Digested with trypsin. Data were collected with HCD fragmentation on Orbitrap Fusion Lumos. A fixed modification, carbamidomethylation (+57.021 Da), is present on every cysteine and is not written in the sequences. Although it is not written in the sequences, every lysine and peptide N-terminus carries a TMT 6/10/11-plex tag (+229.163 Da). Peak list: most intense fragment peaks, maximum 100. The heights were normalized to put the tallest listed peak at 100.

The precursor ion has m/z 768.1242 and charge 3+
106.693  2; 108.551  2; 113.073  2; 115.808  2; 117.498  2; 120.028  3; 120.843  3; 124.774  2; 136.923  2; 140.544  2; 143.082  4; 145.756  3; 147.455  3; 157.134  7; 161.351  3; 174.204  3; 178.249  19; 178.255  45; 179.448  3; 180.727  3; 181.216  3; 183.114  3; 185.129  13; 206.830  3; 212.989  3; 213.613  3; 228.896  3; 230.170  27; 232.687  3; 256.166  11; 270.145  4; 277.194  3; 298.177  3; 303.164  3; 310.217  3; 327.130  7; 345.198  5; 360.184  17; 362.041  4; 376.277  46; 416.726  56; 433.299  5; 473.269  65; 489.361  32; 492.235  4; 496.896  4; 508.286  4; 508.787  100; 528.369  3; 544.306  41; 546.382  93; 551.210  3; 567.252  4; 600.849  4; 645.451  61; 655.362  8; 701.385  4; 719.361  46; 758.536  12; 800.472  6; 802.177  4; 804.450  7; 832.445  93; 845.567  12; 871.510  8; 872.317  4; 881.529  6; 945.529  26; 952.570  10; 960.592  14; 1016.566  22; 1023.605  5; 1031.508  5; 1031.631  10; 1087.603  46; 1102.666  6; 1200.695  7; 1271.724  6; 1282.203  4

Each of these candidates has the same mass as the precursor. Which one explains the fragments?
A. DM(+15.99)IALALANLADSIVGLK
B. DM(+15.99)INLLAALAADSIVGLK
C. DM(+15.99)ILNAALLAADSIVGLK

Selected: B, DM(+15.99)INLLAALAADSIVGLK. In terms of matched b and y ions, the counts are 11 for A, 18 for B and 15 for C.

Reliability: 0.99
Ions assigned: y3 at 546.382, b5 at 832.445, y4 at 645.451, b8 at 1087.603, b4 at 719.361, y1 at 376.277, y2 at 489.361, intact tag at 230.170, b6 at 945.529, b7 at 1016.566, y7 at 960.592, int(LA) at 185.129, y6 at 845.567, y5 at 758.536, int(LAA) at 256.166, b7-CH4SO at 952.570, y8 at 1031.631, b4-CH4SO at 655.362, a5 at 804.450, int(LA-CO) at 157.134, b9 at 1200.695, b10 at 1271.724, b6-CH4SO at 881.529, y9 at 1102.666, b8-CH4SO at 1023.605, b1 at 345.198, int(AA) at 143.082, b2 at 492.235, y3-H2O at 528.369